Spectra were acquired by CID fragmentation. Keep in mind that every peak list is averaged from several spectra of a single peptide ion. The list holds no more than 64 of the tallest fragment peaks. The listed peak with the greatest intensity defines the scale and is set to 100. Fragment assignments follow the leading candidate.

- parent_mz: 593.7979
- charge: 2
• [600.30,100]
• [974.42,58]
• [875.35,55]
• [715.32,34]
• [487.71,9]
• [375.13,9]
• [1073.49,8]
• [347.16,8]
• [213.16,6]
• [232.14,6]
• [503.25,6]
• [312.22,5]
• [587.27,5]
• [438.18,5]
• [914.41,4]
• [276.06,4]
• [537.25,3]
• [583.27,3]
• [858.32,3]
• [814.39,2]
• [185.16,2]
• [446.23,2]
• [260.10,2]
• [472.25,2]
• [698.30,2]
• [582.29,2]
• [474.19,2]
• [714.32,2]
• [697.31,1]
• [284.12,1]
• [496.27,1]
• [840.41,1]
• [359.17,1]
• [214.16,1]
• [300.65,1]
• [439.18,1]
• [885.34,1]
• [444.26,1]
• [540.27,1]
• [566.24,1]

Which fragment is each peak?
232.14 y(2) +GR, 347.16 y(3) +N[Deamidated], 446.23 y(4) +V, 503.25 y(5) +G, 600.30 y(6) +P, 300.65 y(6)²⁺, 715.32 y(7) +D, 875.35 y(8) +C[Carbamidomethyl], 438.18 y(8)²⁺, 974.42 y(9) +V, 487.71 y(9)²⁺, 1073.49 y(10) +V, 537.25 y(10)²⁺, 213.16 b(2) +IV, 312.22 b(3) +V, 472.25 b(4) +C[Carbamidomethyl], 587.27 b(5) +D, 840.41 b(8) +PGV, 583.27 y(6)-NH3, 697.31 y(7)-H2O, 698.30 y(7)-NH3, 858.32 y(8)-NH3, 185.16 a(2), 444.26 a(4), 260.10 int(VC[Carbamidomethyl]), 276.06 int(C[Carbamidomethyl]D), 359.17 int(VVC[Carbamidomethyl]), 375.13 int(VC[Carbamidomethyl]D), 474.19 int(VVC[Carbamidomethyl]D), 214.16 b(2) M+1

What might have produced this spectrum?
#1 IVVC[Carbamidomethyl]DPGVN[Deamidated]GR [99%]

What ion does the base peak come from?
The ion y(6) accounts for m/z 600.30: the last 6 residues (PGVNGR), charge 1+.